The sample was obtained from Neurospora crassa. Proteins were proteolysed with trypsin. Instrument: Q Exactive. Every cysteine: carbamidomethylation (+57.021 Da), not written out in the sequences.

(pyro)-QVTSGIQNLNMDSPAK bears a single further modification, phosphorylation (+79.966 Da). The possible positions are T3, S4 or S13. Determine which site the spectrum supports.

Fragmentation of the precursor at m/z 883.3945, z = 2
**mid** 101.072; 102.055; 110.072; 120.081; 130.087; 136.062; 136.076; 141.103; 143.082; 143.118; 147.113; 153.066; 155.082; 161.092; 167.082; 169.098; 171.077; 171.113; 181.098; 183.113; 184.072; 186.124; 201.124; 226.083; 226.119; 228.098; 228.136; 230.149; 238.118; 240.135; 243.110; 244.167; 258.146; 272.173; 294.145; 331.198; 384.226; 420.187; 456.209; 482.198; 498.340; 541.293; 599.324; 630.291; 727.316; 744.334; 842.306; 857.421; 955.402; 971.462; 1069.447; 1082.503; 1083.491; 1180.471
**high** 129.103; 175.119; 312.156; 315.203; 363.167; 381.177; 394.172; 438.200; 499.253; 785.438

The peptide is (pyro)-QVTSGIQNLNMDS(ph)PAK; the site is S13. The site that agrees with b5 at 456.209, y4 at 482.198 and y7 at 842.306 is S13 and not S4. When tested against b3 at 312.156, b5 at 456.209 and y7 at 842.306, the placement at S13 holds and the placement at T3 does not.

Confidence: 0.99
Fragment assignments:
147.113: y1 +K
315.203: y3 +PA
482.198: y4 +S(ph)
842.306: y7 +NMD
955.402: y8 +L
1069.447: y9 +N
312.156: b3 +(pyro)-QVT
456.209: b5 +SG
129.103: y1-H2O
130.087: y1-NH3
201.124: y2-NH3
384.226: y4-H3PO4
499.253: y5-H3PO4
630.291: y6-H3PO4
744.334: y7-H3PO4
857.421: y8-H3PO4
971.462: y9-H3PO4
1180.471: y10-NH3
294.145: b3-H2O
381.177: b4-H2O
438.200: b5-H2O
183.113: a2
141.103: int PA-CO
143.118: int GI-CO
169.098: int PA
171.113: int GI
228.136: int NL
240.135: int SGI-H2O
243.110: int QN
258.146: int SGI
101.072: imm. Q